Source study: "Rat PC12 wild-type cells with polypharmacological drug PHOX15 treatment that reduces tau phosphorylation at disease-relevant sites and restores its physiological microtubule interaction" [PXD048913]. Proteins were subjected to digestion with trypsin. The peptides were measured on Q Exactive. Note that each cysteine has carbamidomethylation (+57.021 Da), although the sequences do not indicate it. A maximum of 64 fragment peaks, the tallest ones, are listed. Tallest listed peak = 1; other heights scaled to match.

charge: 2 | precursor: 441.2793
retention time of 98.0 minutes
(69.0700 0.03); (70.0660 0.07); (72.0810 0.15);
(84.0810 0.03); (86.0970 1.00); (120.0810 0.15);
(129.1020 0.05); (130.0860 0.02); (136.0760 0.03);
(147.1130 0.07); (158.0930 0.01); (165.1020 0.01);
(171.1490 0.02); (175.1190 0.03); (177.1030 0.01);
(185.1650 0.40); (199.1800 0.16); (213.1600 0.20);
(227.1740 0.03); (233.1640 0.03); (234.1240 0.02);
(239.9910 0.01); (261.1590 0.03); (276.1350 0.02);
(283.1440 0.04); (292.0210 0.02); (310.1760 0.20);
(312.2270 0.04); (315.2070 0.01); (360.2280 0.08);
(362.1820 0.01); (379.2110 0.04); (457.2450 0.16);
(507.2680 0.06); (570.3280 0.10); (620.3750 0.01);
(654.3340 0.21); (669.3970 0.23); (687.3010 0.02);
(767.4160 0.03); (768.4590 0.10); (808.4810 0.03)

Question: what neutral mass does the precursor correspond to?
A neutral mass of 880.544 Da follows from (m/z − 1.00728) × 2.

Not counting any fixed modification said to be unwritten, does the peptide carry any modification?
No, none to report.

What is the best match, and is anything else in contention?
IVVLFYK
ID confidence: 99%

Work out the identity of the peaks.
72.08 = imm. V, 84.08 = imm. K-NH3, 86.10 = imm. L/I, 120.08 = imm. F, 129.10 = y1-H2O+, 130.09 = y1-NH3+, 136.08 = imm. Y, 147.11 = y1+, 185.17 = a2+, 213.16 = b2+, 233.16 = internal LF-CO, 261.16 = internal LF, 310.18 = y2+, 312.23 = b3+, 360.23 = internal VLF, 457.25 = y3+, 570.33 = y4+, 669.40 = y5+, 768.46 = y6+

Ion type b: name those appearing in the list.
b2 and b3.